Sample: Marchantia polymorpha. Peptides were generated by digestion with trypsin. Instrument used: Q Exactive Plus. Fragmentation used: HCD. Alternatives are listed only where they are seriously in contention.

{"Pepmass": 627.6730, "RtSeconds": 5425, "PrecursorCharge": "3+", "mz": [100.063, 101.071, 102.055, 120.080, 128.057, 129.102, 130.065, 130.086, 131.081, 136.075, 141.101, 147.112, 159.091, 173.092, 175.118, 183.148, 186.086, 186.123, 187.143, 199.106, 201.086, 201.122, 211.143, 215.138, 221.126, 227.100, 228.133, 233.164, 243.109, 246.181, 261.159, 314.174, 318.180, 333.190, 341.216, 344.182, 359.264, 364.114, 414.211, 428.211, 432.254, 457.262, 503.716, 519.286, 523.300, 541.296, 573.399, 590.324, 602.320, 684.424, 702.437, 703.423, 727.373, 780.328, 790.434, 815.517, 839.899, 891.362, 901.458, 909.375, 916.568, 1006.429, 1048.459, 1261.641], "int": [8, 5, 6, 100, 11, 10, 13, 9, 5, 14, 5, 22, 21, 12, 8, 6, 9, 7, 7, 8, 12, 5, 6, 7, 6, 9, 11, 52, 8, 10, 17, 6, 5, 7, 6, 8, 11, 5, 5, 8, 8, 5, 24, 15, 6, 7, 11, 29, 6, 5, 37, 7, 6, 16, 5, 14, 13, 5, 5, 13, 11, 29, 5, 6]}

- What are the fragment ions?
  147.112	y1 +K
246.181	y2 +V
359.264	y3 +L
573.399	y5 +TI
702.437	y6 +E
815.517	y7 +I
916.568	y8 +T
261.159	b2 +FL
318.180	b3 +G
129.102	y1-H2O
130.086	y1-NH3
684.424	y6-H2O
523.300	y9-H2O²⁺
233.164	a2
186.086	GQ internal
187.143	TI-CO internal
201.122	VT internal
215.138	TI internal
243.109	GQG internal
344.182	TIE internal
364.114	TDM[+15.9949] internal
457.262	IETI internal
101.071	imm(Q)
102.055	imm(E)
120.080	imm(F)

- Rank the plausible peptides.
  FLGQGVTDM[+15.9949]TIETILVK
Posterior probability: 99%
Probable co-eluting peptide: AEINLWFPEGTC[+57.0215]EWK, charge 3, m/z 627.30; its peaks: b2 201.086, y2 333.190, b4 428.211, b5 541.296, b6 727.373, y6 780.328, y7 909.375, y8 1006.429